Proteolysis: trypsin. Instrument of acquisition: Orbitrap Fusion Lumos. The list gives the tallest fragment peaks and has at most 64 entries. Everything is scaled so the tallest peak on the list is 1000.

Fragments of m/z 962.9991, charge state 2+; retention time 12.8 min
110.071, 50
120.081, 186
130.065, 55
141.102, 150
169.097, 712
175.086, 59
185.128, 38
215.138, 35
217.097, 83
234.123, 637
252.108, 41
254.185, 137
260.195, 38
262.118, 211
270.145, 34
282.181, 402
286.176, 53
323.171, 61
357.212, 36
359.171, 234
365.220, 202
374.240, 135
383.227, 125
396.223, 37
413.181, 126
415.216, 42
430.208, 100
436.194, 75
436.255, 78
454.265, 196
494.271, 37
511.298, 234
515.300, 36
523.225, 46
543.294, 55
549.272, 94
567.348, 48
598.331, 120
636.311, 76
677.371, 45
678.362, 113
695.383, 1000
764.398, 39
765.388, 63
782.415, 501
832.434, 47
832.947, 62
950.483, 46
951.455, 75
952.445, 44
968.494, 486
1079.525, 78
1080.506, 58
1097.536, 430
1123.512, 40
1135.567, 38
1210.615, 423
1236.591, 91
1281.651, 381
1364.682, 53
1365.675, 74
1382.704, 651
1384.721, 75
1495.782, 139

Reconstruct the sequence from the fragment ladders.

Given a precursor m/z of 962.9991 and a charge of 2+, the neutral mass equals 1923.984 Da.

y ions in order from the C-terminus, measured from water plus a proton (19.018):
y2 260.195: +241.177 = a gap that may be K + L/I (this step gives no order)
y3 374.240: +114.045 = N
y4 511.298: +137.058 = H
y5 598.331: +87.033 = S
y6 695.383: +97.052 = P
y7 782.415: +87.032 = S
y8 968.494: +186.079 = W
y9 1097.536: +129.042 = E
y10 1210.615: +113.079 = L/I
y11 1281.651: +71.036 = A
y12 1382.704: +101.053 = T
y13 1495.782: +113.078 = L/I
MH+ minus the last y ion: 429.21 = an unread stretch

b series (read from the N-terminus; start 1.007, a proton):
b2 262.118: +261.111 = a gap that may be F + N (this step gives no order)
b3 359.171: +97.053 = P
b4 430.208: +71.037 = A
b5 543.294: +113.086 = L/I

Combined: [gap 261.111]PALTALEWSPSHN[gap 241.177]. These steps give only the mass of each gap. Any L could be I.

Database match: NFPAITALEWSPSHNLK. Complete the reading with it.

261.111: NF, 261.111 by calculation
241.177: LK, 241.179 by calculation
The whole peptide comes to 1923.984 Da, against 1923.984 measured.

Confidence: 0.99
Peak annotations:
- H immonium, 110.071
- F immonium, 120.081
- internal-PA-CO, 141.102
- internal-PA, 169.097
- internal-AI, 185.128
- internal-IT, 215.138
- a2, 234.123
- internal-HN, 252.108
- y2, 260.195
- b2, 262.118
- internal-PAI, 282.181
- internal-AIT, 286.176
- y3-NH3, 357.212
- b3, 359.171
- y3, 374.240
- internal-PAIT, 383.227
- b4-NH3, 413.181
- internal-TALE, 415.216
- b4, 430.208
- internal-PSHN, 436.194
- internal-PAITA, 454.265
- y4-NH3, 494.271
- y4, 511.298
- a5, 515.300
- b5, 543.294
- y9^2, 549.272
- internal-PAITAL, 567.348
- y5, 598.331
- y6-H2O, 677.371
- y6-NH3, 678.362
- y6, 695.383
- y7-H2O, 764.398
- y7-NH3, 765.388
- y7, 782.415
- y8-H2O, 950.483
- y8, 968.494
- y9-H2O, 1079.525
- y9-NH3, 1080.506
- y9, 1097.536
- y10, 1210.615
- y11, 1281.651
- y12-H2O, 1364.682
- y12-NH3, 1365.675
- y12, 1382.704
- y13, 1495.782